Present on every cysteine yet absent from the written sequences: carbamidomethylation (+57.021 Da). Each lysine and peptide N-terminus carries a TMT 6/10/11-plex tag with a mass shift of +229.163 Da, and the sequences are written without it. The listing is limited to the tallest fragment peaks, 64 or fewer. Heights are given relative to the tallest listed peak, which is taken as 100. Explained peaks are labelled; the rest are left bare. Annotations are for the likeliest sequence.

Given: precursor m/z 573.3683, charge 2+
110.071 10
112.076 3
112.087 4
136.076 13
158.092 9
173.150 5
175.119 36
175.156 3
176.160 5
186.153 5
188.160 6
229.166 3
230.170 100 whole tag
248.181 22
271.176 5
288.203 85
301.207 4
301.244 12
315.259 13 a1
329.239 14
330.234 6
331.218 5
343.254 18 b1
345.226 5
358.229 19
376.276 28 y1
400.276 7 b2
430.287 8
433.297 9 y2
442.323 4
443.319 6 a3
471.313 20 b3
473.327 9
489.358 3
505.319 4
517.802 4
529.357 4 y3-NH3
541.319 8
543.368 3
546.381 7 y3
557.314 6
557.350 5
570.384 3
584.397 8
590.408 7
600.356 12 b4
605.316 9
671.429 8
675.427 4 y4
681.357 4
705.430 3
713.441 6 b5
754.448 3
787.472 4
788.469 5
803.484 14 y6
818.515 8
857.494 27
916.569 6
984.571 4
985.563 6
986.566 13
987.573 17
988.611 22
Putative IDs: {"LGAELGK": "secure"}
Modified residues: only the fixed ones | Chemical formula: C46[13C]8H94N10[15N]2O14 | Theoretical neutral mass: 1144.7222 Da | Precursor mass error: -0.1 ppm | Intensity explained: 34% | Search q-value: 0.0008 | Protein: Phosphoribosyl pyrophosphate synthase-associated protein 1 (Prpsap1, Q63468) | Protein positions: 30-36 | Order not shown by the fragments: none

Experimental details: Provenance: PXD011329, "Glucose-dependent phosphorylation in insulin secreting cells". The sample originates from Rattus norvegicus. Proteins were subjected to digestion with trypsin. What were the spectra measured on? LTQ Orbitrap Elite.